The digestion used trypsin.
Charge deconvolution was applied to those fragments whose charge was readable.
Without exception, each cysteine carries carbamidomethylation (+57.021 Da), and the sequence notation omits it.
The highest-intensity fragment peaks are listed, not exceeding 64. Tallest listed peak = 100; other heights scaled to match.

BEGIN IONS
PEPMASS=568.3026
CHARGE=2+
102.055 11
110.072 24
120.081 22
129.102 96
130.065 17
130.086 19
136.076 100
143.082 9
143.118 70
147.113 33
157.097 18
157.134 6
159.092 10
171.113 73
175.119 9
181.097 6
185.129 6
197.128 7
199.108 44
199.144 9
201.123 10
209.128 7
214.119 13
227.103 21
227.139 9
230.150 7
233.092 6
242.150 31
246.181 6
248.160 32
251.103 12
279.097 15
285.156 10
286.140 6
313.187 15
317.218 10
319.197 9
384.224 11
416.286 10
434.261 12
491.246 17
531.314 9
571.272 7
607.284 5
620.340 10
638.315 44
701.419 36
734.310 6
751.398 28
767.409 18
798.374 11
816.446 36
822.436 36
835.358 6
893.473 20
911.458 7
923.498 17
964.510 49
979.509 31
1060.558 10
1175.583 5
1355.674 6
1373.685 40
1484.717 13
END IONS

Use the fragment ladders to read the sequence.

Precursor neutral mass is 1134.591 Da (m/z 568.3026, charge state 2+).

For the y series, read from the C-terminus and start from water plus a proton (19.018):
y1 147.113: +128.095 = K
y2 246.181: +99.068 = V
y3 317.218: +71.037 = A
y4 416.286: +99.068 = V
y5 531.314: +115.028 = D
y7 701.419: +170.105 = possibly A + V, or G + L/I
y8 816.446: +115.027 = D
y9 979.509: +163.063 = Y
Final y -> MH+: 156.09 = possibly R, or G + V

Sequence with mass gaps: [gap 156.09]YD[gap 170.105]DVAVK.

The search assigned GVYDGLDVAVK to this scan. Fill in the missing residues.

156.09: GV, 156.090 by calculation
170.105: GL, 170.106 by calculation
The whole peptide comes to 1134.592 Da, against 1134.591 measured.

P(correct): 99%
Annotated peaks: {"imm. Y": 136.076, "a2": 129.102, "y8": 816.446, "y7": 701.419, "y1": 147.113, "y9": 979.509, "y1-NH3": 130.086, "b2": 157.097, "y10-H2O": 1060.558, "y4": 416.286, "y3": 317.218, "y5": 531.314, "int DGL": 286.140, "y2": 246.181}